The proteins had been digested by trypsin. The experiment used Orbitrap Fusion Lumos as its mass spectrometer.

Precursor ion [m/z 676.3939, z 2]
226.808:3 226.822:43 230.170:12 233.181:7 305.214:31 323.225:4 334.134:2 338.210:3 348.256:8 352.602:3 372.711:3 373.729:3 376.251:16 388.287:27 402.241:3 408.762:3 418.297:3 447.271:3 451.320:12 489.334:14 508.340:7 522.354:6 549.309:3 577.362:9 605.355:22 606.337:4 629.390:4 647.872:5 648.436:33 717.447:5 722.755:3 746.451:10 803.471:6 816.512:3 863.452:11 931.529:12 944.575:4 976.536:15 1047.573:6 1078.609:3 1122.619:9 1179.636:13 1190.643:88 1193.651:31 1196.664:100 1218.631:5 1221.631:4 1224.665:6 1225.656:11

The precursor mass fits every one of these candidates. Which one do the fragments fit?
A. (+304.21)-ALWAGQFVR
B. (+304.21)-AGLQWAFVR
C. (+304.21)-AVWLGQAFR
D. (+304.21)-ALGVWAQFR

A, namely (+304.21)-ALWAGQFVR. Matches (b and y ions) = 10 for A, 4 for B, 2 for C and 4 for D.

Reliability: almost certain
Identified fragments: 305.21 is tag ion; 348.26 is a1; 376.25 is b1; 489.33 is b2; 549.31 is y4; 606.34 is y5; 746.45 is b4; 803.47 is b5; 863.45 is y7; 931.53 is b6; 976.54 is y8; 1078.61 is b7